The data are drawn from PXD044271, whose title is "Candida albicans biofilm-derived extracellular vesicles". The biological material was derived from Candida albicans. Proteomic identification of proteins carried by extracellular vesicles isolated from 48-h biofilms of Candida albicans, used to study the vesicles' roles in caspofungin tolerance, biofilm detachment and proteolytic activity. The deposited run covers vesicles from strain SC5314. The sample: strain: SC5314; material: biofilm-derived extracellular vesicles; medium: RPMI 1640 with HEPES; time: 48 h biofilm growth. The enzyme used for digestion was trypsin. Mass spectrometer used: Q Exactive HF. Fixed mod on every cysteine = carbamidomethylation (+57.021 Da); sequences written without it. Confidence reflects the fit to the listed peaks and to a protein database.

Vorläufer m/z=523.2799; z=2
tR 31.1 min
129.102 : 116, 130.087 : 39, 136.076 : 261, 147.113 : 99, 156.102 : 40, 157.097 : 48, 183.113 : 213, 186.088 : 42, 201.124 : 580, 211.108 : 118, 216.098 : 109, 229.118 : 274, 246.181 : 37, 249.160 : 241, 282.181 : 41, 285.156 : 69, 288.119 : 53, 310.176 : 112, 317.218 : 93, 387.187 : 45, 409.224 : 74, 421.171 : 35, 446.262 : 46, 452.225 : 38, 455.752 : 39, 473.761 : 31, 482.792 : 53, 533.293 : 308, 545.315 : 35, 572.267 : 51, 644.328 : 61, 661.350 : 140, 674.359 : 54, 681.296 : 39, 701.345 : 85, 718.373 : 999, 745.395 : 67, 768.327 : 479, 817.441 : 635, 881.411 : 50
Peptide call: EVVGQSEAVK, probability 99%
Mods: none
Chemical formula: C44H76N12O17
Theoretical neutral mass: 1044.5451 Da
Precursor error: +0.1 ppm
Intensity explained: 70%
Backbone bonds with an ion: 8 of 9
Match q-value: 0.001
Protein match: Chaperone ATPase (HSP104, A0A1D8PTP9)
Position in protein: 576-585
Species: Candida albicans
Observed mass: 1044.545 Da
Order not fixed by the main ion series: E1-V2
Peak identities: 147.11 [y1], 246.18 [y2], 317.22 [y3], 446.26 [y4], 533.29 [y5], 661.35 [y6], 718.37 [y7], 817.44 [y8], 409.22 [y8^2], 229.12 [b2], 129.10 [y1-18], 130.09 [y1-17], 644.33 [y6-17], 701.35 [y7-17], 211.11 [b2-18], 310.18 [b3-18], 201.12 [a2], 157.10 [VG internal], 186.09 [GQ internal], 216.10 [QS internal], 285.16 [VGQ internal], 288.12 [SEA internal], 387.19 [SEAV internal]